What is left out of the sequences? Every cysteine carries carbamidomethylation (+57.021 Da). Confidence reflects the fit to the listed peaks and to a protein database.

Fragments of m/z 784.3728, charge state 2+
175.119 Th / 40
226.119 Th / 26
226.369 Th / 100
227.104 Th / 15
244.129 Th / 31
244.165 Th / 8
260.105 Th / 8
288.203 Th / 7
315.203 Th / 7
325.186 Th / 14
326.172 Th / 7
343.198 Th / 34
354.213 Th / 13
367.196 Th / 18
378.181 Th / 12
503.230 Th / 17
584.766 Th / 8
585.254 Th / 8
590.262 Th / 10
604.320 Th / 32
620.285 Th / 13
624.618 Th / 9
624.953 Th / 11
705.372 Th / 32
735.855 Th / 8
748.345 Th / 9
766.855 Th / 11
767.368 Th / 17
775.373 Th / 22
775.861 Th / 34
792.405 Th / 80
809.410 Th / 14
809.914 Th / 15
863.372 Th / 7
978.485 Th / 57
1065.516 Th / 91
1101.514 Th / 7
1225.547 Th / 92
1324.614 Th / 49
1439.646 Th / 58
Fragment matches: 175.119: y1; 288.203: y2; 604.320: y5; 705.372: y6; 792.405: y7; 978.485: y8; 1065.516: y9; 1225.547: y10; 1324.614: y11; 1439.646: y12; 244.129: b2; 343.198: b3; 503.230: b4; 590.262: b5; 863.372: b7; 226.119: b2-H2O; 227.104: b2-NH3; 325.186: b3-H2O; 326.172: b3-NH3; 315.203: a3; 775.373: parent-H2O^2; 775.861: parent-NH3^2; 260.105: internal VC
Possible sequences:
* KDVCSWSTGMQLR (confidence 0.99)
Modifications: only the fixed ones | Molecular formula: C65H106N20O21S2 | Calculated mass: 1566.7283 Da | Error: +1.8 ppm | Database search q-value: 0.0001 | Protein match: Unconventional myosin-Vb (MYO5B, Q9ULV0) | Organism: Homo sapiens | Observed mass: 1566.731 Da | Order not shown by the fragments: G9-Q11

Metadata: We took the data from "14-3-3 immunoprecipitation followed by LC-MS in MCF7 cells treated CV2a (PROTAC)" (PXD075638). Derived from Homo sapiens. Conditions of this sample: strain: MCF7; material: cells; extract: pan-14-3-3 immunoprecipitation. Proteins were subjected to digestion with trypsin. The spectra come from Orbitrap Exploris 480, and fragmentation was by HCD.